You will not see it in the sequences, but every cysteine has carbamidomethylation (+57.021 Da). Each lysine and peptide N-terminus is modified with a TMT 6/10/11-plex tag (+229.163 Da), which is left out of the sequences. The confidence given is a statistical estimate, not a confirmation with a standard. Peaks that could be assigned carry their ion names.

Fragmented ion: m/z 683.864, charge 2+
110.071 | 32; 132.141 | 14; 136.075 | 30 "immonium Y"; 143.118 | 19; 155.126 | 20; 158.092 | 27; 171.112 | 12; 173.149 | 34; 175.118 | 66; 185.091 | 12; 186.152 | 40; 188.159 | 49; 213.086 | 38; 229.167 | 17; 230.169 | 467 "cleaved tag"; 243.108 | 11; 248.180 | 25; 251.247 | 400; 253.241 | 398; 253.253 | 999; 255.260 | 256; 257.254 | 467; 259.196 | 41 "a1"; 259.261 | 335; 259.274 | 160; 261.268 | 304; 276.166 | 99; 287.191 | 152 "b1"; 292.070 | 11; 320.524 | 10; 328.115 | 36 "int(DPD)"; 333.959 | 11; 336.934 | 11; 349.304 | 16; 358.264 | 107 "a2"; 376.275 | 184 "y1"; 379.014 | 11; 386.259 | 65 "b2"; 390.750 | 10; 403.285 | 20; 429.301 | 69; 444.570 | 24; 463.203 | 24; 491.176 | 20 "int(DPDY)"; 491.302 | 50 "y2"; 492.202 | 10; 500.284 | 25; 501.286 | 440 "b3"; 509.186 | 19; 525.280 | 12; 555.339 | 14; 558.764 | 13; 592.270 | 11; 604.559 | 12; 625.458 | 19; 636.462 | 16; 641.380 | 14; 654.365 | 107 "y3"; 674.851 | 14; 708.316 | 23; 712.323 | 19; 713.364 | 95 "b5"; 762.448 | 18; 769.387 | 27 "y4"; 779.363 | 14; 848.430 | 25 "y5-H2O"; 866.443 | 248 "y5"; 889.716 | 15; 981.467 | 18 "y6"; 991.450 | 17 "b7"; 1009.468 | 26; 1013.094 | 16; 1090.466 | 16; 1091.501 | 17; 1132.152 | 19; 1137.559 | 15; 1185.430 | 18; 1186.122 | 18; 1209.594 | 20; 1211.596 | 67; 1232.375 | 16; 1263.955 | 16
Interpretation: GVDPDYDK - 99%
Modifications: only the fixed ones
Formula: C55[13C]8H97N11[15N]2O20
Share of listed intensity explained: 32%
Backbone bonds with an ion: 7 of 7
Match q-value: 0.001
Precursor neutral mass: 1365.713 Da

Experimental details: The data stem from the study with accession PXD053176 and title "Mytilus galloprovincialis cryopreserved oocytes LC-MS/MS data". Species of origin: Mytilus galloprovincialis. Sample details: material: oocytes; multiplexed conditions: seawater control, DMSO 1.5 M, ethylene glycol 1.5 M, each cryoprotectant with flash freezing or monitored slow freezing; fraction: 1. enzyme=trypsin. Mass spectrometer used: LTQ Orbitrap Elite.